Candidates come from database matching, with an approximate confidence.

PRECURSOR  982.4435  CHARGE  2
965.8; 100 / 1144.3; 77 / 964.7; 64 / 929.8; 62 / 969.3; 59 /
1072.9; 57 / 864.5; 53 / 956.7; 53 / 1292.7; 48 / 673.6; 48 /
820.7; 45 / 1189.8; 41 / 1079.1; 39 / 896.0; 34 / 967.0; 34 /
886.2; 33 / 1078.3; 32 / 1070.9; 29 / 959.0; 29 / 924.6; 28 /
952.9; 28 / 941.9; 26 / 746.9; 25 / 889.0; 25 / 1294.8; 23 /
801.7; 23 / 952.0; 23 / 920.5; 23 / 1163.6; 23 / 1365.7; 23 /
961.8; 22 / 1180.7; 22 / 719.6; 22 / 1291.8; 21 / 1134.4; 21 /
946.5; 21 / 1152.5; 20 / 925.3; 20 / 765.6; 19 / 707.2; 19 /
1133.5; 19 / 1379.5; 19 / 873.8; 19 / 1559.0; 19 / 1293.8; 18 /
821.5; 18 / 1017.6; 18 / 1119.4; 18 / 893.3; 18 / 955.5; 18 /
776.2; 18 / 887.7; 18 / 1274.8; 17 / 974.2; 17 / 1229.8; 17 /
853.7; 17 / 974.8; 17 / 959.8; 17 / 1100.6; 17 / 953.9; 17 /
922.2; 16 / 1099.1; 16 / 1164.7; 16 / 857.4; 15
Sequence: SLEPFVQWLEEAEEEE
Certainty: probable, 90%
Next best: none in contention
Modifications: none
Formula: C88H126N18O33
Calculated mass: 1962.8735 Da
Mass error: -0.5 ppm
Matched intensity: 7%
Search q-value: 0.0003
Neutral mass: 1962.872 Da
Order not shown by the fragments: S1-Q7, W8-L9, E11-E16
Marked peaks:
965.8; 100 [?] / 1144.3; 77 [?] / 964.7; 64 [?] / 929.8; 62 [?] / 969.3; 59 [?] /
1072.9; 57 [?] / 864.5; 53 [y7] / 956.7; 53 [?] / 1292.7; 48 [?] / 673.6; 48 [?] /
820.7; 45 [?] / 1189.8; 41 [?] / 1079.1; 39 [?] / 896.0; 34 [?] / 967.0; 34 [?] /
886.2; 33 [?] / 1078.3; 32 [?] / 1070.9; 29 [?] / 959.0; 29 [?] / 924.6; 28 [?] /
952.9; 28 [?] / 941.9; 26 [?] / 746.9; 25 [?] / 889.0; 25 [?] / 1294.8; 23 [?] /
801.7; 23 [?] / 952.0; 23 [?] / 920.5; 23 [?] / 1163.6; 23 [y9] / 1365.7; 23 [?] /
961.8; 22 [?] / 1180.7; 22 [?] / 719.6; 22 [?] / 1291.8; 21 [?] / 1134.4; 21 [?] /
946.5; 21 [?] / 1152.5; 20 [?] / 925.3; 20 [?] / 765.6; 19 [?] / 707.2; 19 [?] /
1133.5; 19 [?] / 1379.5; 19 [?] / 873.8; 19 [?] / 1559.0; 19 [?] / 1293.8; 18 [?] /
821.5; 18 [?] / 1017.6; 18 [?] / 1119.4; 18 [?] / 893.3; 18 [?] / 955.5; 18 [?] /
776.2; 18 [?] / 887.7; 18 [?] / 1274.8; 17 [?] / 974.2; 17 [?] / 1229.8; 17 [b10] /
853.7; 17 [?] / 974.8; 17 [?] / 959.8; 17 [?] / 1100.6; 17 [b9] / 953.9; 17 [?] /
922.2; 16 [?] / 1099.1; 16 [?] / 1164.7; 16 [y9 iso1] / 857.4; 15 [?]

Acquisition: The sample was sourced from Selaginella moellendorffii. Conditions of this sample: run type: fraction series; material: green tissue; extract: native protein extract, size exclusion chromatography; fraction: SEC fraction 06. Protein cleavage by trypsin. Instrument | Orbitrap Fusion Lumos. Fragment masses are of low resolution, good to about 0.5 m/z.